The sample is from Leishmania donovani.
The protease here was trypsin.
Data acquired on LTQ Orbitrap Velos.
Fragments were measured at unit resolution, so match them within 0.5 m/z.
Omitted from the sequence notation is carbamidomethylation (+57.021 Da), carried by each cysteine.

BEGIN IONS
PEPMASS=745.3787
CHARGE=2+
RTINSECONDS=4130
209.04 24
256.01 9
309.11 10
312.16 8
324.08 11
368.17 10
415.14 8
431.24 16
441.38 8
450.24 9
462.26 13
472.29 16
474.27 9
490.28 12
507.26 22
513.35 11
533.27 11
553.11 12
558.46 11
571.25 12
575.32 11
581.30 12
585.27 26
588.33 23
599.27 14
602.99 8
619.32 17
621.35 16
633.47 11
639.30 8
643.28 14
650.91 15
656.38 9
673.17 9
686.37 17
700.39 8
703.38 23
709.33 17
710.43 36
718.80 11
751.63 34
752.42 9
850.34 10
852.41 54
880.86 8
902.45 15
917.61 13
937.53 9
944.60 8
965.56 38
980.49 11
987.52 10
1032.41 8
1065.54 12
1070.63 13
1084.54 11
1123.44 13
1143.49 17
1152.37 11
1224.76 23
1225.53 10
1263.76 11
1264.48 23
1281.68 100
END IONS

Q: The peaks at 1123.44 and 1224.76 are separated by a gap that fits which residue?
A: The gap comes to 101.32. The residue that fits is threonine (T), residue mass 101.05.

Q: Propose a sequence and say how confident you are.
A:
1. AHGTGTLTYLQGDR, secure, 99%

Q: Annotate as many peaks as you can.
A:
209.04  b2
507.26  b6-H2O
588.33  y5
751.63  y6
852.41  y7
902.45  b9
965.56  y8
987.52  a10
1123.44  y10
1143.49  b11
1224.76  y11
1281.68  y12